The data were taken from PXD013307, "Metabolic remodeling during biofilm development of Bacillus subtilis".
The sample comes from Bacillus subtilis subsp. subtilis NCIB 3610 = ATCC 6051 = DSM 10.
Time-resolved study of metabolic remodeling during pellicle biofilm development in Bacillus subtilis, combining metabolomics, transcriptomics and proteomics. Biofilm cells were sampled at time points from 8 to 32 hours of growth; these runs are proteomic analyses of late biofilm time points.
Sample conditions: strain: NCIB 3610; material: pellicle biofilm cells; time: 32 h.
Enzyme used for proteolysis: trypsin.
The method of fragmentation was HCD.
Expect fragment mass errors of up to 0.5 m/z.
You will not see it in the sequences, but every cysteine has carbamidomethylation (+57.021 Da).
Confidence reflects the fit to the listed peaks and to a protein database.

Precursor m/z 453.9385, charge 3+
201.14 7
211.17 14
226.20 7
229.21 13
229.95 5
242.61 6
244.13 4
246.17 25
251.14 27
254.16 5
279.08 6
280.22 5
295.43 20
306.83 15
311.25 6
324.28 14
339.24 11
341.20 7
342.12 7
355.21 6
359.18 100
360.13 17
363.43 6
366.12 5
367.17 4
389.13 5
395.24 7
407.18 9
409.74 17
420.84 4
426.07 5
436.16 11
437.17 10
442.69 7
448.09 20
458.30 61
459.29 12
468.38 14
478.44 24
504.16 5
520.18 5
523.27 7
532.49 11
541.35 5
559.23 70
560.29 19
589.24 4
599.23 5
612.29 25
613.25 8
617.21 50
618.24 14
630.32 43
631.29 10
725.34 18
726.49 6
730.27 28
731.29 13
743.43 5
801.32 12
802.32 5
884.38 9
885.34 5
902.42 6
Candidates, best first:
  DYKPILATVIAR - 99%
Chemical formula: C63H106N16O17
Error: +1.1 ppm
Cleavages seen: 9 of 11
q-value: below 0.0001
Protein match: Cell shape-determining protein MreC (mreC, Q01466)
Taxon: Bacillus subtilis
Measured neutral mass: 1358.794 Da
Stretches of unproven order: D1-Y2, A11-R12
Matched peaks: y2 (246.17), b2 (279.08), y3-H2O (341.20), y3-NH3 (342.12), y3 (359.18), y3 13C (360.13), b3-H2O (389.13), b3 (407.18), parent-H2O+++ (448.09), y4 (458.30), y4 13C (459.29), y9-H2O++ (468.38), b4 (504.16), y5 (559.23), y5 13C (560.29), a5 (589.24), b5-H2O (599.23), y6-H2O (612.29), b5 (617.21), b5 13C (618.24), y6 (630.32), y6 13C (631.29), y7-H2O (725.34), y7-H2O 13C (726.49), b6 (730.27), b6 13C (731.29), y7 (743.43), b7 (801.32), b7 13C (802.32), b8-H2O (884.38), b8 (902.42)